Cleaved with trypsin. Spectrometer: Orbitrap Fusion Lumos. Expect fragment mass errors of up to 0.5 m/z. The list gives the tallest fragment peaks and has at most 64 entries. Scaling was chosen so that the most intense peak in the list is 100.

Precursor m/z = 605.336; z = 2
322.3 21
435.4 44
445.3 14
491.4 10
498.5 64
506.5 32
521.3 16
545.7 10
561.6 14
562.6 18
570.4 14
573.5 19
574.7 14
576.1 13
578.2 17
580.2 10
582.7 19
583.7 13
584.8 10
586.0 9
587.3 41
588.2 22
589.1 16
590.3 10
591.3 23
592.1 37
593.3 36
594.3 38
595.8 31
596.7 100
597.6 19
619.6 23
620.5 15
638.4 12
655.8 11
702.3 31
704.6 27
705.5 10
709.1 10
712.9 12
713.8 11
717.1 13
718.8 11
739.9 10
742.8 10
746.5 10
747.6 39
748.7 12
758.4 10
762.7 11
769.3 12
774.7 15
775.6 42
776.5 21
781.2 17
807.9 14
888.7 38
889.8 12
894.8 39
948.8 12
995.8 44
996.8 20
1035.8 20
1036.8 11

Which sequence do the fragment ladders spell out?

The precursor appears at m/z 605.336 with charge 2+; its neutral mass is 1208.657 Da.

Here is the y series, read from the C-terminus and starting from water plus a proton (19.018):
y2 322.3: +303.3 = possibly F + R, or M(+15.99) + R
y3 435.4: +113.1 = L/I
y4 506.5: +71.1 = A
y5 619.6: +113.1 = L/I
y6 747.6: +128.0 = K/Q
y7 894.8: +147.2 = F
y8 995.8: +101.0 = T
What is left from the last y ion to MH+: 213.9 = possibly D + V, or L/I + T

b series (read from the N-terminus; start 1.007, a proton):
b 704.6: +703.6 = a stretch that the mass alone does not identify
b 775.6: +71.0 = A
b 888.7: +113.1 = L/I
b 1035.8: +147.1 = F
From the final b ion to the whole peptide (MH+ minus water): 155.9 = R

These singly charged ions give only part of the sequence: {213.9}TF(K/Q)LALFR. L = Leu or Ile.

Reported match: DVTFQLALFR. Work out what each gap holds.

DV weighs 214.095, for the gap of 213.9.
Total: 1208.655 Da calculated, 1208.657 Da from the precursor.

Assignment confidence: 99%
Peak identities: y2 322.3 | y3 435.4 | y8²⁺ 498.5 | y4 506.5 | b5-H2O 573.5 | parent-H2O²⁺ 596.7 | y5 619.6 | b6 704.6 | b6 13C 705.5 | y6 747.6 | y6 13C 748.7 | b7 775.6 | b7 13C 776.5 | b8 888.7 | b8 13C 889.8 | y7 894.8 | y8 995.8 | y8 13C 996.8 | b9 1035.8 | b9 13C 1036.8